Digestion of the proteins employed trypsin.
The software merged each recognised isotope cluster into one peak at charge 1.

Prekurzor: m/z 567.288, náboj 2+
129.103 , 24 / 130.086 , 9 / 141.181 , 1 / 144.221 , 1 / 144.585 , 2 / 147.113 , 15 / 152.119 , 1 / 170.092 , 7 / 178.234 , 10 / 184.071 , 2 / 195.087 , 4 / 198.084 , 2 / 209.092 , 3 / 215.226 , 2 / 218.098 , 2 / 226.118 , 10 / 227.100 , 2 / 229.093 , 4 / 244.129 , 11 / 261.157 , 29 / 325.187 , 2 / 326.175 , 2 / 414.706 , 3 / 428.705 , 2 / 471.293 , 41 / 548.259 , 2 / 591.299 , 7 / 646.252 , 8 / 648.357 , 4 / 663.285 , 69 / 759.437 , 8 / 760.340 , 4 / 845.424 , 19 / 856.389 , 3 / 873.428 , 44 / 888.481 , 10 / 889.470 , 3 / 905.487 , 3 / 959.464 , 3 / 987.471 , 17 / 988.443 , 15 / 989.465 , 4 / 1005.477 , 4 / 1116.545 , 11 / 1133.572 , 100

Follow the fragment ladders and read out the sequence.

The precursor at m/z 567.288, charge 2+, has a neutral mass of 1132.561 Da.

For the y series, read from the C-terminus and start from water plus a proton (19.018):
y1 147.113: +128.095 = K
y2 261.157: +114.044 = N
y4 471.293: +210.136 = tentatively L/I + P, order unknown
y ion 905.487: +434.194 = an open gap
The whole peptide (MH+) lies 228.08 above the last y ion, matching tentatively M + P, or N + N, order unknown

The b series goes from the N-terminus, and its starting value is a proton (1.007):
b2 229.093: +228.086 = tentatively M + P, or N + N, order unknown
b4 548.259: +319.166 = tentatively R + Y, order unknown
b5 663.285: +115.026 = D
b6 760.340: +97.055 = P
b7 873.428: +113.088 = L/I
b8 987.471: +114.043 = N
Taking water and the last b ion from MH+ leaves 128.09 = K

Reading, N- to C-terminus: [228.086 Da][319.166 Da]DPLNK (unresolved stretches are given as masses). L is written for L/I.

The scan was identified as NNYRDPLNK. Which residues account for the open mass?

228.086: NN, 228.086 by calculation
319.166: YR, 319.164 by calculation
The whole peptide comes to 1132.563 Da, against 1132.561 measured.

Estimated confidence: 99%
Fragment matches: y1 = 147.113 | y2 = 261.157 | y4 = 471.293 | y7 = 905.487 | b2 = 229.093 | b4 = 548.259 | b5 = 663.285 | b6 = 760.340 | b7 = 873.428 | b8 = 987.471 | y1-H2O = 129.103 | y1-NH3 = 130.086 | y2-NH3 = 244.129 | b5-NH3 = 646.252 | b7-NH3 = 856.389 | b7-NH3^2 = 428.705 | a7 = 845.424 | precursor = 1133.572 | int. PLN = 325.187 | int. DPL = 326.175